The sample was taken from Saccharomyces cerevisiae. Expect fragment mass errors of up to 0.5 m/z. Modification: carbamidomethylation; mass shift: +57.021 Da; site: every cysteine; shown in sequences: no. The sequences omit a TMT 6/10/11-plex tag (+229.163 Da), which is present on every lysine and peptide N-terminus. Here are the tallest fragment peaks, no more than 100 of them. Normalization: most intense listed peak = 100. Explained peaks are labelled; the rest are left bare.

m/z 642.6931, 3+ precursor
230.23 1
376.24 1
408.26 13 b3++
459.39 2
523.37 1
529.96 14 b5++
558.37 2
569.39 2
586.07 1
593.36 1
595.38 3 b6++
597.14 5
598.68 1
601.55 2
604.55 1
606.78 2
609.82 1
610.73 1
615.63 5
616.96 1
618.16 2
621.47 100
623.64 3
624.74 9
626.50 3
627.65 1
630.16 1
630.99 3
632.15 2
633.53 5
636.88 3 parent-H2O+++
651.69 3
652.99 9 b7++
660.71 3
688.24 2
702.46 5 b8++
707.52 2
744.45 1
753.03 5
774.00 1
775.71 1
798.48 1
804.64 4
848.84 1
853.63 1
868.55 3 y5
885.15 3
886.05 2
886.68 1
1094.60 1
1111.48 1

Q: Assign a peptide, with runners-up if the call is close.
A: {"KLDQDMDVM[Oxidation]K": "99%"}

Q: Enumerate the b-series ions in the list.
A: b3, b5, b6, b7 and b8.

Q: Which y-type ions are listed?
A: y5.

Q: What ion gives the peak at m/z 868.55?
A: At m/z 868.55: y5, corresponding to the last 5 residues (MDVMK), charge 1+.